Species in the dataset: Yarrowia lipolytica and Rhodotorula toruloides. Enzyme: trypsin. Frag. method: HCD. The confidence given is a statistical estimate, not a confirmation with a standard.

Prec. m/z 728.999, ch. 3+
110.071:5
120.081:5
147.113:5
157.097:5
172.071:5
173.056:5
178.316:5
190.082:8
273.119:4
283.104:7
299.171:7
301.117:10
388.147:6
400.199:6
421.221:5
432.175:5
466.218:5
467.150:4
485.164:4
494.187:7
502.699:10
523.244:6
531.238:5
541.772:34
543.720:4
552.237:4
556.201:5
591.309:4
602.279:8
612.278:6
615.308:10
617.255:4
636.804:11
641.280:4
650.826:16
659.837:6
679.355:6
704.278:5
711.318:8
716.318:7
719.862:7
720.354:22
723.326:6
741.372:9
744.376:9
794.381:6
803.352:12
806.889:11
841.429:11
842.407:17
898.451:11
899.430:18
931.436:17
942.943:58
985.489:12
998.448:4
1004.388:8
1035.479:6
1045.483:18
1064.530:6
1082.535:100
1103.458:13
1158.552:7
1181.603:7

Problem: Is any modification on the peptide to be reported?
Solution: Yes, the peptide has deamidation on N1.

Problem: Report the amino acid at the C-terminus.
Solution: Lysine, symbol K.

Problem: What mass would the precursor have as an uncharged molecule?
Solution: 2183.975 Da, from (m/z − 1.00728) × 3.

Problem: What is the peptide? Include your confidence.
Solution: N[Deamidated]GQSNAMYHVPSGPPEEIEK [0.95]

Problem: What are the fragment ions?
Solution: 110.071: Imm-H, 147.113: y1+, 173.056: b2+, 273.119: a3+, 283.104: b3-H2O+, 301.117: b3+, 388.147: b4+, 400.199: int YHV, 421.221: y7++, 485.164: b5-NH3+, 494.187: b9-NH3++, 502.699: b9++, 531.238: int MYHV, 541.772: y10++, 543.720: b10-NH3++, 552.237: b10++, 556.201: b6-NH3+, 591.309: y11++, 650.826: y12-H2O++, 659.837: y12++, 704.278: b7+, 723.326: prec-NH3+++, 741.372: y13++, 744.376: y6+, 806.889: y14++, 841.429: y7+, 842.407: y15++, 898.451: y8+, 899.430: y16++, 942.943: y17++, 985.489: y9+, 998.448: y18-NH3++, 1004.388: b9+, 1035.479: y19++, 1064.530: y10-H2O+, 1082.535: y10+, 1103.458: b10+, 1181.603: y11+

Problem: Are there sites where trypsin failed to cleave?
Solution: Zero missed sites.

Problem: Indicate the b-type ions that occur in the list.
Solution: b2, b3, b4, b7, b9 and b10.

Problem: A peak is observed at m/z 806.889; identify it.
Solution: The ion y14++ gives the peak at m/z 806.889; it corresponds to the last 14 residues (MYHVPSGPPEEIEK), charge 2+.